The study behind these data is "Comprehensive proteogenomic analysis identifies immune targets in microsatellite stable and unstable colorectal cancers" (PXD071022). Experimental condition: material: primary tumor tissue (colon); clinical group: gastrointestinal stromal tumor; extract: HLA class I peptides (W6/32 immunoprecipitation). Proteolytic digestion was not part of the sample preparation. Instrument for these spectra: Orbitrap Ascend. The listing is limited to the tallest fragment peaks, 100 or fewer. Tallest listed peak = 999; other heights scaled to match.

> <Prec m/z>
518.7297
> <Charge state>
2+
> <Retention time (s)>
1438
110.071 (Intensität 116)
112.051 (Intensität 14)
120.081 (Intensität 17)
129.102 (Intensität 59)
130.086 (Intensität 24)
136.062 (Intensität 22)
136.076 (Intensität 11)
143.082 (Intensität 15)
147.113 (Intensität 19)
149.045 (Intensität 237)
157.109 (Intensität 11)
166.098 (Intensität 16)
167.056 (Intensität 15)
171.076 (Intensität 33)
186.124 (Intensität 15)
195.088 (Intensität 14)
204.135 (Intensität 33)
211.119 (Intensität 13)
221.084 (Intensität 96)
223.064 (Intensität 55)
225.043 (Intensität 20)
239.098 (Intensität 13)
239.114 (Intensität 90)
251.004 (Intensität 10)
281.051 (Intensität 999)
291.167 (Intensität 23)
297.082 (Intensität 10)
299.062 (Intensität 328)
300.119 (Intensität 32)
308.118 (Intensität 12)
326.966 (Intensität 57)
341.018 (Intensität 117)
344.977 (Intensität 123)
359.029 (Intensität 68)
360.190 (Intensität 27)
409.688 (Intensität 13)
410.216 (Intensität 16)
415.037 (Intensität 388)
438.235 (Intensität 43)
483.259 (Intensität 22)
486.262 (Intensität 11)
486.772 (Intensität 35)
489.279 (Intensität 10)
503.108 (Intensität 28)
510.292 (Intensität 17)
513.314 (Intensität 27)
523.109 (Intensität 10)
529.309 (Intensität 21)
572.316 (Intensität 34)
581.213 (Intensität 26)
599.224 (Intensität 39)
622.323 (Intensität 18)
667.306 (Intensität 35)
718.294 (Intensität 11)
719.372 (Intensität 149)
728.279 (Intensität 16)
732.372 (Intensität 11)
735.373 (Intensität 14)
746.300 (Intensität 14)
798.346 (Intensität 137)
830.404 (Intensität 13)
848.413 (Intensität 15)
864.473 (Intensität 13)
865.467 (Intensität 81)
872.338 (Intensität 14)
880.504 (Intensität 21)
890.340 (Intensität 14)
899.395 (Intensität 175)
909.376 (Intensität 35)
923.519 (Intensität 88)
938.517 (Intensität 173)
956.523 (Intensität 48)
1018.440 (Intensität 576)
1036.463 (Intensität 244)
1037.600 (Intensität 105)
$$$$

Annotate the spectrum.
147.113 y1 +K | 204.135 y2 +G | 291.167 y3 +S | 438.235 y4 +F | 667.306 y7 +GGD | 798.346 y8 +M | 899.395 y9 +T | 239.114 b2 +HT | 599.224 b6 | 300.119 b6 2+ | 746.300 b7 +F | 890.340 b9 +SG | 129.102 y1-H2O | 130.086 y1-NH3 | 186.124 y2-H2O | 581.213 b6-H2O | 728.279 b7-H2O | 872.338 b9-H2O | 211.119 a2 | 718.294 a7 | 110.071 imm H | 120.081 imm F

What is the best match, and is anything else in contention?
HTMGGDFSGK [firm, 99%]

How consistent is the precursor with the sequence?
Theory gives m/z 518.7295; the error is then +0.5 ppm.

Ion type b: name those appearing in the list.
b2, b6, b7 and b9.

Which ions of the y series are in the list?
y1, y2, y3, y4, y7, y8 and y9.

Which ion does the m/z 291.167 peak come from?
At m/z 291.167 the ion is y3, which denotes the last 3 residues (SGK), charge 1+.